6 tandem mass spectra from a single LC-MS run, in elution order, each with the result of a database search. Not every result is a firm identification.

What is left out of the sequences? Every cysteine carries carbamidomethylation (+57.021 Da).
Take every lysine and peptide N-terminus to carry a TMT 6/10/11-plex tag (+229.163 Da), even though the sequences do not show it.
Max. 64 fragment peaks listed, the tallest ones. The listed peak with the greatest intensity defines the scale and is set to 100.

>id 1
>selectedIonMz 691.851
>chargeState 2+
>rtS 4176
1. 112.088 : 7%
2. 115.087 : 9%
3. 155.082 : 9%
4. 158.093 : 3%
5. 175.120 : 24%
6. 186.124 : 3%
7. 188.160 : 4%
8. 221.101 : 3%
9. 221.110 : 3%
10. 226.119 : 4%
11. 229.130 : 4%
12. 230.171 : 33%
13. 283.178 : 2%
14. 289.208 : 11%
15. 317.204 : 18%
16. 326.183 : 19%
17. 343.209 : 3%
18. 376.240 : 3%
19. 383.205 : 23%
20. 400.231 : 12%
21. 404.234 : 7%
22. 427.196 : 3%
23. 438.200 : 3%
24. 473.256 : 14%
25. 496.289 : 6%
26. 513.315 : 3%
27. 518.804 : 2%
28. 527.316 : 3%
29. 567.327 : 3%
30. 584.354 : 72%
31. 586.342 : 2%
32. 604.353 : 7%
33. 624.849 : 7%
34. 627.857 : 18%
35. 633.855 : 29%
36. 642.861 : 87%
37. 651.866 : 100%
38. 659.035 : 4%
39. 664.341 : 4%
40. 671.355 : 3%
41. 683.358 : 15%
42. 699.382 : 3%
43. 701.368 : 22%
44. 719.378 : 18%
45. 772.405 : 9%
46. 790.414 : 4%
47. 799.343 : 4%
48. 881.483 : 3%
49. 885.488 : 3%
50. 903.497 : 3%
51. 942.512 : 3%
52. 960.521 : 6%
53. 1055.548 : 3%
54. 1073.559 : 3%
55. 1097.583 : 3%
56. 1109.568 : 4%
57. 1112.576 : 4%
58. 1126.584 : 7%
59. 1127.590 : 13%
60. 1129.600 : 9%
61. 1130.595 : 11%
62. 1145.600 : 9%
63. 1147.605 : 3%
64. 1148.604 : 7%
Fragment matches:
mz,ion
642.86,precursor-H3PO4^2
584.35,y6
230.17,cleaved tag
175.12,y1
383.21,y4-NH3
701.37,b5-H3PO4
326.18,y3-NH3
317.20,b1
473.26,b3-H3PO4
400.23,y4
289.21,a1
772.41,b6-H3PO4
155.08,int. GP
404.23,b2
112.09,Imm-R-NH3
496.29,y5-NH3
799.34,b5
226.12,int. GPA
229.13,y2-NH3
881.48,y9-H3PO4
343.21,y3
942.51,b8-H3PO4
513.32,y5
158.09,y1-NH3
885.49,b7-H3PO4
376.24,a2
699.38,y7
567.33,y6-NH3
586.34,b4-H3PO4
Best match: SSS(ph)LDALGPAR
Estimated probability: 0.98
Runners-up: none close
Mods: phosphorylation on S3
Elemental formula: C52[13C]4H97N15[15N]O22P
Share of listed intensity explained: 56%
Bond coverage: 8 of 10
Measured neutral mass: 1381.687 Da

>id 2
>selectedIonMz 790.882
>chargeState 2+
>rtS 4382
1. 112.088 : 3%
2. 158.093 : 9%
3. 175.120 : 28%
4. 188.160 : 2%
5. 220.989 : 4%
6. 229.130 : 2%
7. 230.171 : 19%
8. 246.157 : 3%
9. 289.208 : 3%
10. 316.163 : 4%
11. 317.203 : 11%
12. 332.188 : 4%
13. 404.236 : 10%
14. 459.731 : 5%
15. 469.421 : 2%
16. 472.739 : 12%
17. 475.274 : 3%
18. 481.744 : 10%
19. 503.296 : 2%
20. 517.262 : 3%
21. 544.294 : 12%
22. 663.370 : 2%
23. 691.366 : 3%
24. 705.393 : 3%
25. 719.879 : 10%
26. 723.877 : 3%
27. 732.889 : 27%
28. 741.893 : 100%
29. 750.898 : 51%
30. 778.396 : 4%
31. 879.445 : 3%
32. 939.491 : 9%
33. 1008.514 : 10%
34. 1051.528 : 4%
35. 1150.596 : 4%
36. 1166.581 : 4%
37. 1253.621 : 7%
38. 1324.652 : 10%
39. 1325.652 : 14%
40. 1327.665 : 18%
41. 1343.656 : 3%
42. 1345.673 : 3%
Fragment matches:
mz,ion
741.89,precursor-H3PO4^2
175.12,y1
230.17,cleaved tag
544.29,b4-H3PO4
317.20,b1
404.24,b2
1008.51,y10-H3PO4
158.09,y1-NH3
939.49,y9
1150.60,b10-H3PO4
316.16,y3-NH3
778.40,b6-H3PO4
1051.53,b9-H3PO4
1166.58,y12-H3PO4
879.45,b7-H3PO4
691.37,b5-H3PO4
112.09,Imm-R-NH3
705.39,y7
475.27,b3
289.21,a1
246.16,y2
503.30,y5
229.13,y2-NH3
Best match: SSAS(ph)FSTTAVSAR
Estimated probability: 0.98
Runners-up: none close
Mods: phosphorylation on S4
Elemental formula: C60[13C]4H107N17[15N]O26P
Share of listed intensity explained: 57%
Bond coverage: 8 of 12
Measured neutral mass: 1579.749 Da

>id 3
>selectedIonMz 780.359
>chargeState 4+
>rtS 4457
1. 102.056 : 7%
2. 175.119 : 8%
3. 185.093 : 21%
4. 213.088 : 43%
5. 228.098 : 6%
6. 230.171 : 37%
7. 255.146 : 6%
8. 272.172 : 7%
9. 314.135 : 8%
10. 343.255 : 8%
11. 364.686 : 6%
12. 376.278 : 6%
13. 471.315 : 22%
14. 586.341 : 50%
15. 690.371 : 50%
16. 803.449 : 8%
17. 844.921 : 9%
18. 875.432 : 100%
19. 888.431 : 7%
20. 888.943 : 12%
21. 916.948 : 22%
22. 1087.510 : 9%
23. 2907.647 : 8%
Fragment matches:
mz,ion
875.43,b6
690.37,y6
586.34,b3
213.09,int. DP
230.17,cleaved tag
916.95,y17-H3PO4^2
471.32,b2
185.09,int. SP
844.92,y15-H3PO4^2
1087.51,b8
175.12,y1
314.14,int. PDT
343.26,b1
272.17,y2
888.43,y16-H3PO4^2
102.06,Imm-E
255.15,y2-NH3
Best match: LQDSSDPDTGSEEEVSSRLS(ph)PPHSPR
Estimated probability: 0.60
Runners-up: LQDSSDPDTGSEEEVS(ph)SRLSPPHSPR [0.10]; LQDSSDPDTGSEEEVSS(ph)RLSPPHSPR [0.10]
Measured neutral mass: 3117.407 Da

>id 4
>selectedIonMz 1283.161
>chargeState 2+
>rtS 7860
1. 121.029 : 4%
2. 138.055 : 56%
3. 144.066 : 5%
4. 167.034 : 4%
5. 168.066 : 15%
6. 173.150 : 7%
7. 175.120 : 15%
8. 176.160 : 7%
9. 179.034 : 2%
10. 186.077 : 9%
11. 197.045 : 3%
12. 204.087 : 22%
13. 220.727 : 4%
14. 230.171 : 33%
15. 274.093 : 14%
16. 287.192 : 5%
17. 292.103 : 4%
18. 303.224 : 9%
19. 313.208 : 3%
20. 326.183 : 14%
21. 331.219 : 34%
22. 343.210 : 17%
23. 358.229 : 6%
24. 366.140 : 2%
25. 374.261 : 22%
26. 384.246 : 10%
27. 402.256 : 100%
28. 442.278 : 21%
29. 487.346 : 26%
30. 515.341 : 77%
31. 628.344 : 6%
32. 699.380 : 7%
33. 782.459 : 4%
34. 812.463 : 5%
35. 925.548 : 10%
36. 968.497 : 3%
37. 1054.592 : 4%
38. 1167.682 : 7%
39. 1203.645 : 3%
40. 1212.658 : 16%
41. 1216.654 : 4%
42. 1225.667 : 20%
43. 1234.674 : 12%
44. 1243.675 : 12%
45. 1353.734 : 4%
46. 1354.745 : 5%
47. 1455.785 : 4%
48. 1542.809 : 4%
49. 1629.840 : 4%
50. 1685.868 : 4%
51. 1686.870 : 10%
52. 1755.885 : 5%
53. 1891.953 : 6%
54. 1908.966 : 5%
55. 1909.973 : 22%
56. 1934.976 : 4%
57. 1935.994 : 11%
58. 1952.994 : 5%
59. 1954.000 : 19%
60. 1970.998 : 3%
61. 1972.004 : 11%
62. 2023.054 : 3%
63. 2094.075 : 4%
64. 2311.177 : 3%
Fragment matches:
mz,ion
402.26,b2
515.34,b3
331.22,b1
230.17,cleaved tag
487.35,a3
374.26,a2
442.28,y4
343.21,y3
175.12,y1
326.18,y3-NH3
384.25,b2-H2O
925.55,y9
303.22,a1
699.38,y7
1167.68,y11
628.34,y6
1755.89,y18-NH3
1354.75,y13 isotope
1952.99,y20-H3PO4
812.46,y8
782.46,b6-H3PO4
1054.59,y10
1353.73,y13
1685.87,y17
Best match: TALPT(ph)SGSSTGELELLAGEVPAR
Estimated probability: 0.50
Runners-up: TALPTS(ph)GSSTGELELLAGEVPAR [0.40]
Measured neutral mass: 2564.307 Da

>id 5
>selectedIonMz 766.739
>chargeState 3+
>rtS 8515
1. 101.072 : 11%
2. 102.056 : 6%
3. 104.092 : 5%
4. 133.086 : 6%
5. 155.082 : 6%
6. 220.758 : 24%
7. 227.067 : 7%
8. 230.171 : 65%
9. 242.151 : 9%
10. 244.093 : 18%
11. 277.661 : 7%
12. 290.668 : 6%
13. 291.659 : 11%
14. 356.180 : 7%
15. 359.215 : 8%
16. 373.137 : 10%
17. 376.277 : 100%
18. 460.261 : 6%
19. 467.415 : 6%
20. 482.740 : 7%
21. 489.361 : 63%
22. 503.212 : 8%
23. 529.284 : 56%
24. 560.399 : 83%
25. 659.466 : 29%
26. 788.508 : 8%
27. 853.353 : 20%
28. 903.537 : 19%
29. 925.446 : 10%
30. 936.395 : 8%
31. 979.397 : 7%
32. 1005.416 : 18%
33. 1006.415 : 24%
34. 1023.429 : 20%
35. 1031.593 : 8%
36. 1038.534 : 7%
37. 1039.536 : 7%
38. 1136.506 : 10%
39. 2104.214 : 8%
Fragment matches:
mz,ion
376.28,y1
560.40,y3
230.17,cleaved tag
489.36,y2
529.28,b3-H3PO4
659.47,y4
1023.43,b7-H2O
853.35,b5
903.54,y6
244.09,int. QD
101.07,Imm-Q
373.14,int. QDE
1136.51,b8-H2O
242.15,int. IQ
359.22,b1
1031.59,y7
936.40,b6-H2O
788.51,y5
460.26,b2
102.06,Imm-E
Best match: ETS(ph)PETSLIQDEVALK
Estimated probability: 0.98
Runners-up: none close
Mods: phosphorylation on S3
Elemental formula: C91[13C]8H167N20[15N]2O37P
Share of listed intensity explained: 75%
Bond coverage: 10 of 15
Measured neutral mass: 2297.195 Da

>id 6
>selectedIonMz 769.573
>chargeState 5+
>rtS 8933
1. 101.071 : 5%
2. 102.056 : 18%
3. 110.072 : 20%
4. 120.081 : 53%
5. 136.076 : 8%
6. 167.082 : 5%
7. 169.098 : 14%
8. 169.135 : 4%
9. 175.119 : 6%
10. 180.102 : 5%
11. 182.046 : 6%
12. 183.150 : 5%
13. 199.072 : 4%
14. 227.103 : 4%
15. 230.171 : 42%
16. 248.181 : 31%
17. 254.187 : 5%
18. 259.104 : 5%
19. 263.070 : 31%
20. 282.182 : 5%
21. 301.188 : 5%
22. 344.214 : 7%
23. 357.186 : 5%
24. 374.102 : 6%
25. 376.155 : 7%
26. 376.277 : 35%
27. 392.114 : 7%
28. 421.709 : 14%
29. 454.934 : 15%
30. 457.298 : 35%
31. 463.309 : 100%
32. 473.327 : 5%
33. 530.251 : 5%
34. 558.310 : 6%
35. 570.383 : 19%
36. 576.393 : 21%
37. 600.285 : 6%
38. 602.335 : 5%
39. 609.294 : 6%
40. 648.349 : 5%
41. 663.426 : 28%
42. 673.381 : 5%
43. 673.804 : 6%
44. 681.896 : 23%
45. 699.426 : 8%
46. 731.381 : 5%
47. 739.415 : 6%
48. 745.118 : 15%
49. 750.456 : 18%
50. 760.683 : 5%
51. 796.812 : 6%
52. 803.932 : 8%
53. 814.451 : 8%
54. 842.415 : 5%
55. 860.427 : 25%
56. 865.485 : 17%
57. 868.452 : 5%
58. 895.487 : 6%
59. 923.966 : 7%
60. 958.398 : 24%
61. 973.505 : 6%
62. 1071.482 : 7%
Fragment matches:
mz,ion
463.31,y2
120.08,Imm-F
230.17,cleaved tag
376.28,y1
263.07,int. DM(ox)
663.43,y4
860.43,b6-H3PO4
958.40,b6
576.39,y3
102.06,Imm-E
750.46,y5
865.49,y6
169.10,int. PA
392.11,int. EDM(ox)
376.16,int. DM(ox)L
1071.48,b7
374.10,int. EDM(ox)-H2O
973.51,b7-H3PO4
731.38,b5-H3PO4
259.10,int. SGN
282.18,int. PAI
602.34,b4-H3PO4
Best match: TTTS(ph)EELEDM(ox)LESGNPAIFASGIIM(ox)DSSISK
Estimated probability: 0.25
Runners-up: TT(ph)TSEELEDM(ox)LESGNPAIFASGIIM(ox)DSSISK [0.25]; TTT(ph)SEELEDM(ox)LESGNPAIFASGIIM(ox)DSSISK [0.25]; T(ph)TTSEELEDM(ox)LESGNPAIFASGIIM(ox)DSSISK [0.15]
Measured neutral mass: 3842.829 Da

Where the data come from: The sample originates from Mus musculus. Recorded for this sample: method: TMT labelled, phosphopeptide enrichment, LC-MS/MS. Protein cleavage by trypsin. Ion dissociation was performed by HCD.